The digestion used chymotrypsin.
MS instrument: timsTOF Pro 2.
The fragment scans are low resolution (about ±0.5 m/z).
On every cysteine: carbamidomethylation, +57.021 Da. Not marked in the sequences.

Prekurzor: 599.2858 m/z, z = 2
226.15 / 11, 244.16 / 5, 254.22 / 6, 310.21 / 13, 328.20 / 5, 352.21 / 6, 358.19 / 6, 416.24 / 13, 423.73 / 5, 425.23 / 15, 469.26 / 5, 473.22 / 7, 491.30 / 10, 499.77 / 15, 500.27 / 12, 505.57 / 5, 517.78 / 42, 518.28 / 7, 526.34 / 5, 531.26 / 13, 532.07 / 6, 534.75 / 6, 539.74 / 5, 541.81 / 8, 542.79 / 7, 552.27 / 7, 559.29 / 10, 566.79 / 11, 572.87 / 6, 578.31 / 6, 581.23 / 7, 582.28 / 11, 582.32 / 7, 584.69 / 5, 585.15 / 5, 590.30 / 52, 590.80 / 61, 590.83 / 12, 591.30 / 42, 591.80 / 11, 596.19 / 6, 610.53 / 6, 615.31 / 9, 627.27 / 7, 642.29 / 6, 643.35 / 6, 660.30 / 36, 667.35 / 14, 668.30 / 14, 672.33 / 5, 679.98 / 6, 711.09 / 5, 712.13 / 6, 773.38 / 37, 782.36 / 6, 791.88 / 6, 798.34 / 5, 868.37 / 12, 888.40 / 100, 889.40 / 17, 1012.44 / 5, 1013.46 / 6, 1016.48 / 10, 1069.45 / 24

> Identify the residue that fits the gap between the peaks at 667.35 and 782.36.
Measured gap 115.01 versus residue mass 115.03: a match to aspartate (D).

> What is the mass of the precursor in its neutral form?
Mass (neutral) 1196.557 Da, computed as (m/z − 1.00728) × 2.

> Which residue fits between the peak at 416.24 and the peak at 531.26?
It works out to 115.02, which fits aspartate (D) (residue mass 115.03).

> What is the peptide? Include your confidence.
KGTEDELDKY
Confidence: high

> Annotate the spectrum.
310.21 (y2), 416.24 (b4), 425.23 (y3), 531.26 (b5), 532.07 (b5 iso1), 590.30 (prec-H2O(2+)), 642.29 (b6-H2O), 660.30 (b6), 667.35 (y5), 773.38 (b7), 782.36 (y6), 888.40 (b8), 889.40 (b8 iso1), 1012.44 (y8), 1016.48 (b9), 1069.45 (y9)

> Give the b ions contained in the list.
b4, b5, b6, b7, b8 and b9.